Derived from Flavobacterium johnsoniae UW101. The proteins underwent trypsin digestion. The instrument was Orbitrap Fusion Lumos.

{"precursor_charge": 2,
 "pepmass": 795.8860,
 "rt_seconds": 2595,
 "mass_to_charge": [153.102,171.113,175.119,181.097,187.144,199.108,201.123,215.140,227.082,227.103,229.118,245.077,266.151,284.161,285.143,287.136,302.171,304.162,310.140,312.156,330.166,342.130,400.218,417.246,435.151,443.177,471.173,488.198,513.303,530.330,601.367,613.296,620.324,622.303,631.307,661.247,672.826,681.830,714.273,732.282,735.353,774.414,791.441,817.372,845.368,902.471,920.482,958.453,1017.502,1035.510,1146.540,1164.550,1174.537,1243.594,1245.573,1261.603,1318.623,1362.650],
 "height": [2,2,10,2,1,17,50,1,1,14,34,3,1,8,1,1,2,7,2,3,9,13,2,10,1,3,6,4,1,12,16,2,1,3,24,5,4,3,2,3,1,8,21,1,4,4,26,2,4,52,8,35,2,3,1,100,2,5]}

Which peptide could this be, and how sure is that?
{"DLTPEDEW[Trp->Kynurenin]ALLER": 0.90}

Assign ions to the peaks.
  171.113 int. TP-CO
  175.119 y_1+
  181.097 int. TP-H2O
  187.144 int. LT-CO
  199.108 int. TP
  201.123 a_2+
  215.140 int. LT
  227.103 int. PE
  229.118 b_2+
  245.077 int. ED
  287.136 y_2-NH3+
  302.171 a_3+
  304.162 y_2+
  312.156 b_3-H2O+
  330.166 b_3+
  342.130 int. PED
  400.218 y_3-NH3+
  417.246 y_3+
  435.151 int. DEW[Trp->Kynurenin]
  443.177 int. TPED
  471.173 int. PEDE
  513.303 y_4-NH3+
  530.330 y_4+
  601.367 y_5+
  622.303 y_10-H2O++
  631.307 y_10++
  661.247 int. PEDEW[Trp->Kynurenin]
  672.826 y_11-H2O++
  681.830 y_11++
  732.282 int. PEDEW[Trp->Kynurenin]A
  774.414 y_6-NH3+
  791.441 y_6+
  902.471 y_7-H2O+
  920.482 y_7+
  1017.502 y_8-H2O+
  1035.510 y_8+
  1146.540 y_9-H2O+
  1164.550 y_9+
  1174.537 b_10+
  1243.594 y_10-H2O+
  1261.603 y_10+
  1362.650 y_11+

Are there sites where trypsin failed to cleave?
No, none.

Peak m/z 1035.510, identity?
mz=1035.510; ion=y_8+; description=the last 8 residues (DEWALLER), charge 1+